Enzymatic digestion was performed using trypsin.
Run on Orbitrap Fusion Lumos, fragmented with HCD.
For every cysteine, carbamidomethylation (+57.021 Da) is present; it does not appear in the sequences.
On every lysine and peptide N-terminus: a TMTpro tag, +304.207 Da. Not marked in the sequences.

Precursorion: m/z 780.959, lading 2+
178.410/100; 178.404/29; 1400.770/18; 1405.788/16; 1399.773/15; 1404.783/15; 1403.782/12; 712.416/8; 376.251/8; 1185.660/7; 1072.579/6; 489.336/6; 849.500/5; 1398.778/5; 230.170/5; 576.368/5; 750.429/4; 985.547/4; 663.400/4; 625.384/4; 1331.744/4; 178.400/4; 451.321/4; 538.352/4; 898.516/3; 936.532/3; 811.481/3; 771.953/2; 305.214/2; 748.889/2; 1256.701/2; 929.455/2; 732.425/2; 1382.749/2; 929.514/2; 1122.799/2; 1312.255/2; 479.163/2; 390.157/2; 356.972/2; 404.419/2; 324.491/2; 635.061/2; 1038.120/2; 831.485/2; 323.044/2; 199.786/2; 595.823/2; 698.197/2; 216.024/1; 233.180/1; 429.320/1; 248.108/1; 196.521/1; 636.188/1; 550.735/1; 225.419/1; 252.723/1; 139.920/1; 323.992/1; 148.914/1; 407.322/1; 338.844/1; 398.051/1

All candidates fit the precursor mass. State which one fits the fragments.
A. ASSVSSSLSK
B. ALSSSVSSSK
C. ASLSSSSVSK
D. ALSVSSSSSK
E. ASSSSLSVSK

Answer: B

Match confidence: confident, 99%
Fragment ions:
mz,ion
305.214,whole tag
376.251,b1
451.321,y1
489.336,b2
538.352,y2
576.368,b3
625.384,y3
663.400,b4
712.416,y4
732.425,b5-18
750.429,b5
771.953,p-18^2
811.481,y5
831.485,b6-18
849.500,b6
898.516,y6
936.532,b7
985.547,y7
1072.579,y8
1185.660,y9